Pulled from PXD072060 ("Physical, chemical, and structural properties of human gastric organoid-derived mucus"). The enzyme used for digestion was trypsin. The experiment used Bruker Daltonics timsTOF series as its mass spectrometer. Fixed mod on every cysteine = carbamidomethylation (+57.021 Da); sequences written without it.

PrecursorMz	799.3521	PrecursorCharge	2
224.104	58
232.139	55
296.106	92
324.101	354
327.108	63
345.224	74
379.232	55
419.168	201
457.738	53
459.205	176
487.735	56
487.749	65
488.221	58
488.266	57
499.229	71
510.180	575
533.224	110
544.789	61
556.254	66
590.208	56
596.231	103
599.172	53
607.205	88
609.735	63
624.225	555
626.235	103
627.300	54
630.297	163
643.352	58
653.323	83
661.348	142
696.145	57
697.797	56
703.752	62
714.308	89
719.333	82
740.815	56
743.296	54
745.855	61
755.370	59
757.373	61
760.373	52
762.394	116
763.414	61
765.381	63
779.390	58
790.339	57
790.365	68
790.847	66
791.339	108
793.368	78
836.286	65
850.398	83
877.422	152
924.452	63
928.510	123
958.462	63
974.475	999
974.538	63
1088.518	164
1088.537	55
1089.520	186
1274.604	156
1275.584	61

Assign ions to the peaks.
232.139 y(2); 345.224 y(3); 661.348 y(6); 762.394 y(7); 877.422 y(8); 974.475 y(9); 487.735 y(9) 2+; 1088.518 y(10); 1274.604 y(11); 324.101 b(2); 510.180 b(3); 624.225 b(4); 607.205 b(4)-NH3; 296.106 a(2); 596.231 a(4); 790.339 prec-H2O 2+; 790.847 prec-NH3 2+; 1089.520 y(10) M+1

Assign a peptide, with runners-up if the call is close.
#1 YCWNPDTGQMLGR (prob. 99%)